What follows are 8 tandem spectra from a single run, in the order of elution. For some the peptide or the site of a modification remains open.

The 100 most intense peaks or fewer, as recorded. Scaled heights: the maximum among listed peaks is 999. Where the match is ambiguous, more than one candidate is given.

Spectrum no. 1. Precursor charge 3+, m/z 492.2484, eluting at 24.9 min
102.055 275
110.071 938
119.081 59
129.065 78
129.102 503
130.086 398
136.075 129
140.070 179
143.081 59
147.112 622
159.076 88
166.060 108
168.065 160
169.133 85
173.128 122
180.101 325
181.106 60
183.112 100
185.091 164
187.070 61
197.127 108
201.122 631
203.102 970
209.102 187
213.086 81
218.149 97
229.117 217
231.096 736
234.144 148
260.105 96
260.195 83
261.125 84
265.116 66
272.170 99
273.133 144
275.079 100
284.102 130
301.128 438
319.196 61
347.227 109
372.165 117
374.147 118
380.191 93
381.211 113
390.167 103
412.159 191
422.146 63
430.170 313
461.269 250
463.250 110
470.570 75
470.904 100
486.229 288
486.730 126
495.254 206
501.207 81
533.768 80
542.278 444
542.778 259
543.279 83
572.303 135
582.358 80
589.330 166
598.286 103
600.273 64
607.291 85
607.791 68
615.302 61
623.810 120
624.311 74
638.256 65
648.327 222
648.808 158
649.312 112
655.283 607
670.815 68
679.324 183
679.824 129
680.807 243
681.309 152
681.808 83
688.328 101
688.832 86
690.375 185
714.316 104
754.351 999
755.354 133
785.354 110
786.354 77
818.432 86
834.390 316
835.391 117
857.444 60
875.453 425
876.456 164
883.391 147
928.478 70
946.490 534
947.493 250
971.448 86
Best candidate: VEYHAGGATQNSIK, probability 0.99
Modifications: none
Matched intensity: 46%
Residues whose order the peaks leave open: none
Assignments:
110.071 → imm(H)
201.122 → a(2)
147.112 → y(1)
946.490 → y(10)
129.102 → y(1)-18
542.278 → y(11)^2+
875.453 → y(9)
130.086 → y(1)-17
430.170 → internal EYH
102.055 → imm(E)
542.778 → y(11)^2+ 13C
461.269 → y(4)
947.493 → y(10) 13C
229.117 → b(2)
412.159 → internal EYH-18
690.375 → y(6)
679.324 → y(13)-18^2+
589.330 → y(5)
876.456 → y(9) 13C
572.303 → y(5)-17
679.824 → y(13)-18^2+ 13C
136.075 → imm(Y)
623.810 → y(12)^2+
372.165 → internal YHA
381.211 → y(7)^2+
785.354 → b(8)
347.227 → y(3)
714.316 → b(7)
688.328 → y(13)^2+
818.432 → y(8)
688.832 → y(13)^2+ 13C
260.195 → y(2)
543.279 → y(11)^2+ 13C2
501.207 → internal EYHA
533.768 → y(11)-17^2+
786.354 → b(8) 13C
624.311 → y(12)^2+ 13C
928.478 → y(10)-18
600.273 → b(5)
857.444 → y(9)-18

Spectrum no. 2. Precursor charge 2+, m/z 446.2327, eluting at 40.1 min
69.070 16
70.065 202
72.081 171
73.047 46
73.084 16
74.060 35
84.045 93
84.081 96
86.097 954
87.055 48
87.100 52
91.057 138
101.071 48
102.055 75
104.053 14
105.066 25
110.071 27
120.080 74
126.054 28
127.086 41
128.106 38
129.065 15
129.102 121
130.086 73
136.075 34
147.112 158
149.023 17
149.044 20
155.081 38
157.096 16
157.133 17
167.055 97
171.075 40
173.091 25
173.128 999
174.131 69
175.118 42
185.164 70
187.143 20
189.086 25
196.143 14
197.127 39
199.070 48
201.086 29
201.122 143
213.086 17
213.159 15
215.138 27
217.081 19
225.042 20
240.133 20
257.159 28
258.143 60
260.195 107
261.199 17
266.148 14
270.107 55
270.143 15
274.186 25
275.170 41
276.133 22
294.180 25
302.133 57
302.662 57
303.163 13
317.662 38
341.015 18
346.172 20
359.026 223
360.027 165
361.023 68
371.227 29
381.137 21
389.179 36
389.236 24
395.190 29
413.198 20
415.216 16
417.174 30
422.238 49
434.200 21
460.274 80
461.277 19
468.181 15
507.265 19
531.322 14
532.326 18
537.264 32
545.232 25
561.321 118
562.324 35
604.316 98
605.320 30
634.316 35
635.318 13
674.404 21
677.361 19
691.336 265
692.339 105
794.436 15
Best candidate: SIGPDFQK, probability 0.99
Modifications: none
Matched intensity: 58%
Residues whose order the peaks leave open: S1-I2
Assignments:
173.128 → a(2)
86.097 → imm(L/I)
691.336 → y(6)
70.065 → imm(P)
147.112 → y(1)
201.122 → b(2)
129.102 → y(1)-18
692.339 → y(6) 13C
84.081 → imm(K-17)
84.045 → imm(Q-17)
120.080 → imm(F)
130.086 → y(1)-17
174.131 → a(2) 13C
258.143 → b(3)
270.107 → internal GPD
87.100 → imm(L/I) 13C
422.238 → y(3)
101.071 → imm(Q)
275.170 → y(2)
127.086 → internal GP-28
317.662 → y(5)^2+
155.081 → internal GP
634.316 → y(5)
537.264 → y(4)
417.174 → internal GPDF
257.159 → y(2)-18
276.133 → internal FQ
240.133 → b(3)-18
346.172 → y(6)^2+
213.086 → internal PD
635.318 → y(5) 13C

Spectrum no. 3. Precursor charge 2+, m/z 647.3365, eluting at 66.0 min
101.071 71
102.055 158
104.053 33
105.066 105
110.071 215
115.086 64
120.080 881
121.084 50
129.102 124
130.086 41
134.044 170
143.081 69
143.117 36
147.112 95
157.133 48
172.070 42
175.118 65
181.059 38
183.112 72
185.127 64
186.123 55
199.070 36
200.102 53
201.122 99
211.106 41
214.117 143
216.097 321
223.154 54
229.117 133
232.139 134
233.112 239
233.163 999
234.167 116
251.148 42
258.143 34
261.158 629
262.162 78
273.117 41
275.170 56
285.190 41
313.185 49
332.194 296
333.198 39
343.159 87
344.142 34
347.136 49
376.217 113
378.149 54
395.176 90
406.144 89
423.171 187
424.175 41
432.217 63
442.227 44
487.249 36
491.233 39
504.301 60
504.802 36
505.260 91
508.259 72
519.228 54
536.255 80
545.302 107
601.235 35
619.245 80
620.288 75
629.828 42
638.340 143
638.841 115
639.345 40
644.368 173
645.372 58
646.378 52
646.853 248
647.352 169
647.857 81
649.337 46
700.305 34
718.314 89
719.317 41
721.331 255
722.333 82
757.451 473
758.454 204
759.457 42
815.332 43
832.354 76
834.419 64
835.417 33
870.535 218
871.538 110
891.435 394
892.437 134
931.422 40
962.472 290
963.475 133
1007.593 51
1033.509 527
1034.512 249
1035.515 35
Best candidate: FLAAGLTDETQK, probability 0.99
Modifications: none
Matched intensity: 52%
Residues whose order the peaks leave open: F1-L2
Assignments:
233.163 → a(2)
120.080 → imm(F)
261.158 → b(2)
1033.509 → y(10)
891.435 → y(8)
332.194 → b(3)
962.472 → y(9)
721.331 → y(6)
1034.512 → y(10) 13C
102.055 → imm(E)
892.437 → y(8) 13C
963.475 → y(9) 13C
129.102 → y(1)-18
234.167 → a(2) 13C
376.217 → y(3)
147.112 → y(1)
505.260 → y(4)
722.333 → y(6) 13C
262.162 → b(2) 13C
620.288 → y(5)
101.071 → imm(Q)
143.081 → internal AA
185.127 → internal LA
834.419 → y(7)
115.086 → internal AA-28
275.170 → y(2)
200.102 → internal AAG
121.084 → imm(F) 13C
313.185 → internal LAAG
157.133 → internal LA-28
130.086 → y(1)-17
333.198 → b(3) 13C
487.249 → y(4)-18
1035.515 → y(10) 13C2
258.143 → y(2)-17
835.417 → y(7) 13C

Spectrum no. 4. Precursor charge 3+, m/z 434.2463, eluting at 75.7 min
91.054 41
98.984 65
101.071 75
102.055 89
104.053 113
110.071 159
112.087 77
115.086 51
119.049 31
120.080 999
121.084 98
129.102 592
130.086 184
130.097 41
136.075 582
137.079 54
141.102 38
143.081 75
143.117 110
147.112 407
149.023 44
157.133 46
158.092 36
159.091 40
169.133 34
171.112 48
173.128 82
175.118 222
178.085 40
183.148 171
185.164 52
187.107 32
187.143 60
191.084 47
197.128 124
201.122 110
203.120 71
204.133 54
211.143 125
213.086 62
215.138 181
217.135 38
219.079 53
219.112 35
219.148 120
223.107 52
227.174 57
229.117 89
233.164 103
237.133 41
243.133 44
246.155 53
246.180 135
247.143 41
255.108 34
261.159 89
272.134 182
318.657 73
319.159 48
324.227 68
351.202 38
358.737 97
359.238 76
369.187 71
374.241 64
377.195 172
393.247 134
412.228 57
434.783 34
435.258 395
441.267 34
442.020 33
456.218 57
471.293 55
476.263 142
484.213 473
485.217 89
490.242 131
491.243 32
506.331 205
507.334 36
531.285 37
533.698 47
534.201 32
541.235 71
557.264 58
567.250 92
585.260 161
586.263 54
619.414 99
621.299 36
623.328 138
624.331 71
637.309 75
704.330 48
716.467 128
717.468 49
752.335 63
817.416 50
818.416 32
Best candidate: RDPDTPIIFVK, probability 0.99
Modifications: none
Matched intensity: 46%
Residues whose order the peaks leave open: R1-D2
Assignments:
120.080 → imm(F)
129.102 → y(1)-18
484.213 → b(4)
147.112 → y(1)
506.331 → y(4)
130.086 → y(1)-17
272.134 → b(2)
585.260 → b(5)
246.180 → y(2)
393.247 → y(3)
716.467 → y(6)
197.128 → y(3)^2+
619.414 → y(5)
121.084 → imm(F) 13C
358.737 → y(6)^2+
567.250 → b(5)-18
485.217 → b(4) 13C
112.087 → imm(R-17)
359.238 → y(6)^2+ 13C
369.187 → b(3)
324.227 → internal PII
374.241 → internal IIF
557.264 → a(5)
456.218 → a(4)
471.293 → internal PIIF
586.263 → b(5) 13C
717.468 → y(6) 13C
507.334 → y(4) 13C
255.108 → b(2)-17

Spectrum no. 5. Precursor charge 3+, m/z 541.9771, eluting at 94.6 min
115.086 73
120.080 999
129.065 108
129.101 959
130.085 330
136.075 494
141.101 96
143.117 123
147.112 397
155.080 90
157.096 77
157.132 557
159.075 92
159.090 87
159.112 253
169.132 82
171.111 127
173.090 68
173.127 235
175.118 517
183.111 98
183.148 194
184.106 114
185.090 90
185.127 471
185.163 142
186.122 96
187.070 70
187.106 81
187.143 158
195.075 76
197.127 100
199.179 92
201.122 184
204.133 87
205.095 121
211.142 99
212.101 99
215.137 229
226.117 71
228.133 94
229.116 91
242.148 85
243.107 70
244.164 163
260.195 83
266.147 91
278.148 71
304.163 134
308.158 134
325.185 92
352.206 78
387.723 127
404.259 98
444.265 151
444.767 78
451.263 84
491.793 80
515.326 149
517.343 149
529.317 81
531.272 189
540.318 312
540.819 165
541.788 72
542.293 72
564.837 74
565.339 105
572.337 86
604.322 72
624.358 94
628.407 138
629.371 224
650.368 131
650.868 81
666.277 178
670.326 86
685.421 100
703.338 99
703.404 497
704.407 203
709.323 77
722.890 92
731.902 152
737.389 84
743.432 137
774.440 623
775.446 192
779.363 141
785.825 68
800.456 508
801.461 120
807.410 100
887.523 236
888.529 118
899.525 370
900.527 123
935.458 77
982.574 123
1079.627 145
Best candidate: NPIGNAGLLAGEITKR, probability 0.99
Modifications: none
Matched intensity: 25%
Residues whose order the peaks leave open: N1-P2, G4-N5, G7-L8, G11-E12, T14-K15
Assignments:
774.440 → y(7)
175.118 → y(1)
703.404 → y(6)
887.523 → y(8)
704.407 → y(6) 13C
775.446 → y(7) 13C
444.265 → y(8)^2+
517.343 → y(4)
308.158 → b(3)-17
650.368 → y(13)^2+
387.723 → y(7)^2+
888.529 → y(8) 13C
184.106 → a(2)
212.101 → b(2)
404.259 → y(3)
325.185 → b(3)
242.148 → internal AGL
737.389 → b(8)
529.317 → y(10)^2+
650.868 → y(13)^2+ 13C
352.206 → y(6)^2+
444.767 → y(8)^2+ 13C
195.075 → b(2)-17
564.837 → y(11)^2+
243.107 → internal GNA

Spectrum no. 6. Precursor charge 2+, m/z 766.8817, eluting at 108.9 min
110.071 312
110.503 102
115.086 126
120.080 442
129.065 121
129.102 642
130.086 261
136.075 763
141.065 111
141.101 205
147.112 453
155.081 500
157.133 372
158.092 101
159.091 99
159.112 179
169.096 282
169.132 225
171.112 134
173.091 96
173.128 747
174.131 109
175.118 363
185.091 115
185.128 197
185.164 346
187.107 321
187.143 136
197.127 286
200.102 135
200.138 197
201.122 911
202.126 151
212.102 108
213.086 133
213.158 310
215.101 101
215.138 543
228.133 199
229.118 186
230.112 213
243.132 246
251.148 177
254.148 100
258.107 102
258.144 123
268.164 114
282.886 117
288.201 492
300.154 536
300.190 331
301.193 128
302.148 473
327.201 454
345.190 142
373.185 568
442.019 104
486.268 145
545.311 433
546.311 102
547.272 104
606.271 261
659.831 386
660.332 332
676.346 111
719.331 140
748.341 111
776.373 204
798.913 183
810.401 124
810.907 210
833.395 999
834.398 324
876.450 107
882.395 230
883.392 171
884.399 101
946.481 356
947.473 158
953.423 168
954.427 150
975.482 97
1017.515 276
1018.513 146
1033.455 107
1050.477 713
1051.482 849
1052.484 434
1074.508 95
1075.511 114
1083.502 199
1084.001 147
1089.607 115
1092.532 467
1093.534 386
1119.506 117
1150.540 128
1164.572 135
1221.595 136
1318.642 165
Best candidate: DVPGFAIGGLSGGEEK, probability 0.99
Modifications: none
Matched intensity: 23%
Residues whose order the peaks leave open: D1-V2, G9-L10, S11-E15
Assignments:
833.395 → y(9)
129.102 → y(1)-18
147.112 → y(1)
120.080 → imm(F)
659.831 → y(14)^2+
946.481 → y(10)
660.332 → y(14)^2+ 13C
834.398 → y(9) 13C
187.107 → a(2)
1017.515 → y(11)
606.271 → y(6)
130.086 → y(1)-17
776.373 → y(8)
1018.513 → y(11) 13C
1221.595 → y(13)
1164.572 → y(12)
258.144 → y(2)-18
215.101 → b(2)
Apparently also in the isolation window: SLVYINNNQVVPAYSNDDLR/3 at m/z 765.39, with y(1) 175.118, b(2) 201.122, y(2) 288.201, b(3) 300.190, y(6) 719.331, y(7) 882.395, y(8) 953.423, y(9) 1050.477

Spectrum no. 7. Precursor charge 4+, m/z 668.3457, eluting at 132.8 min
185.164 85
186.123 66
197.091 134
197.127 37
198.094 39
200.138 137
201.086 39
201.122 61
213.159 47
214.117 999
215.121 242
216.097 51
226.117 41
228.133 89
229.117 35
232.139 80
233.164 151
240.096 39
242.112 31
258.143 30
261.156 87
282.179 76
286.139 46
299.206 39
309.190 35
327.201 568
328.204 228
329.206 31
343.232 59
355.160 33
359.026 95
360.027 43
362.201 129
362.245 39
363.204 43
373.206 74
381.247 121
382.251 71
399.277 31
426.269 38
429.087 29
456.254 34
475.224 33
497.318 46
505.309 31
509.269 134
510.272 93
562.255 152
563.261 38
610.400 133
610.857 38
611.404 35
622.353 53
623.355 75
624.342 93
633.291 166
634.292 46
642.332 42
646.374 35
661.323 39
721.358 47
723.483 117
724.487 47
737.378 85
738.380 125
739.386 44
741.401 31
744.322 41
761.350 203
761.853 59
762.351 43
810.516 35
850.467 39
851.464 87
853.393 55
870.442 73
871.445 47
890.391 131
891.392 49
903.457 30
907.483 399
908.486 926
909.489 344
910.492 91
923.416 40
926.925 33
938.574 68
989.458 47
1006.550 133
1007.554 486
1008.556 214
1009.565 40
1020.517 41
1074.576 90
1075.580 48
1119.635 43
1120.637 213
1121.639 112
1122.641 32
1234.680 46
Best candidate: RLLNLLSQAQTASGPMVEQASQDGR, probability 0.99
Modifications: none
Matched intensity: 19%
Residues whose order the peaks leave open: R1-N4, Q10-M16, Q22-D23, G24-R25
Assignments:
1120.637 → b(10)-17
761.350 → y(7)
633.291 → y(6)
562.255 → y(5)
610.400 → b(5)
890.391 → y(8)
723.483 → b(6)
1121.639 → b(10)-17 13C
232.139 → y(2)
938.574 → b(8)
891.392 → y(8) 13C
724.487 → b(6) 13C
989.458 → y(9)
497.318 → b(4)
634.292 → y(6) 13C
762.351 → y(7) 13C
744.322 → y(7)-17
362.245 → b(6)^2+
563.261 → y(5) 13C
610.857 → b(11)-18^2+
611.404 → b(5) 13C
810.516 → b(7)
646.374 → b(12)-18^2+
475.224 → y(4)
1122.641 → b(10)-17 13C2
505.309 → b(9)^2+

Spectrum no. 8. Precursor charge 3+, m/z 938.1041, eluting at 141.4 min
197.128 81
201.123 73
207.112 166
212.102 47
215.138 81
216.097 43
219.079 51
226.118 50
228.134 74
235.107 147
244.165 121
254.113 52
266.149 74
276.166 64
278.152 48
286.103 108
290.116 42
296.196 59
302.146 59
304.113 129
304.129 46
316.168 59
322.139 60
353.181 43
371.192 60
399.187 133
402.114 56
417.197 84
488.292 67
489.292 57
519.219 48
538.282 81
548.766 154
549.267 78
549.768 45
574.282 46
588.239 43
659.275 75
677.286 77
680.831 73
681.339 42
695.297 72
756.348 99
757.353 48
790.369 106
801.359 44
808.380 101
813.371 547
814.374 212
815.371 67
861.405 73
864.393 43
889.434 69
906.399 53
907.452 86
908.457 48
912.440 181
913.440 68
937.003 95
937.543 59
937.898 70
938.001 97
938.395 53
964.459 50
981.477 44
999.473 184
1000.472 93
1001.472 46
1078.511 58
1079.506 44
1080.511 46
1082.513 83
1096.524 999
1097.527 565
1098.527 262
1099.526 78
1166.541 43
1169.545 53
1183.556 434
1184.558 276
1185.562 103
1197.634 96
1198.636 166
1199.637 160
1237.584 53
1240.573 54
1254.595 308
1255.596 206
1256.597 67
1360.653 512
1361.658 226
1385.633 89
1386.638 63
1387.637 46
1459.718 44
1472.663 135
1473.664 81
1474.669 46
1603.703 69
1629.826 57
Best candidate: SFSSQSAIVGSRMSM(ox)ASPSVGSMFMAR, probability 0.55; else SFSSQSAIVGSRM(ox)SMASPSVGSMFMAR, probability 0.35
Assignments for the first candidate:
813.371 → b(16)-18^2+
207.112 → a(2)
235.107 → b(2)
790.369 → b(8)-18
808.380 → b(8)
907.452 → b(9)
1082.513 → y(10)
677.286 → b(7)-18
695.297 → b(7)
889.434 → b(9)-18
322.139 → b(3)
371.192 → internal SPSV
1240.573 → y(12)
1169.545 → y(11)
964.459 → b(10)
519.219 → b(5)-18
908.457 → b(9) 13C
304.129 → b(3)-18

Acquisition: This sample is of Sparus aurata origin. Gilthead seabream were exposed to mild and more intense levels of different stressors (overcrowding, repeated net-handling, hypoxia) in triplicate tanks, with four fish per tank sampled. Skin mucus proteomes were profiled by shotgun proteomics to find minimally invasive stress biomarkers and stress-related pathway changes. Experimental condition: material: skin mucus; treatment: hypoxia. Peptides were generated by digestion with trypsin. The data come from Q Exactive.